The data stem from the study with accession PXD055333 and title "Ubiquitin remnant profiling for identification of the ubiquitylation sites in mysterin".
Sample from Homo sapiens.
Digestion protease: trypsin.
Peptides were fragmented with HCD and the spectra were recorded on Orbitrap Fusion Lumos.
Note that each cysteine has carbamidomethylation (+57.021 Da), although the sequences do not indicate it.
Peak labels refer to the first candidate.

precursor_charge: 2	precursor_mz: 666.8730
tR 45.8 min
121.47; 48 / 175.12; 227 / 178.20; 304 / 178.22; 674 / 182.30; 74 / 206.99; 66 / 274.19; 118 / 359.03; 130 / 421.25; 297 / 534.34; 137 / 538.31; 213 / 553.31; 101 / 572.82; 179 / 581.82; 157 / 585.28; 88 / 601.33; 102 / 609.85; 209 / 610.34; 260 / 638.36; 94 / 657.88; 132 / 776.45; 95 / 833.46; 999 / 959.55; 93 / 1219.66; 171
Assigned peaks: 175.12 [y1+], 274.19 [y2+], 421.25 [y3+], 534.34 [y4+], 776.45 [y6+], 833.46 [y7+], 538.31 [y8++], 581.82 [y9++], 1219.66 [y10+], 610.34 [y10++], 572.82 [y9-H2O++], 601.33 [y10-H2O++], 657.88 [p-H2O++]
Call: IGSK[+114.0429]GNQIFVR 99%
Modified residues: a diglycine remnant of ubiquitin on K4
Calculated mass: 1331.7310 Da
Share of listed intensity explained: 62%
Backbone bonds with an ion: 9 of 10
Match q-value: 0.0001
Organism: Homo sapiens
Neutral mass: 1331.731 Da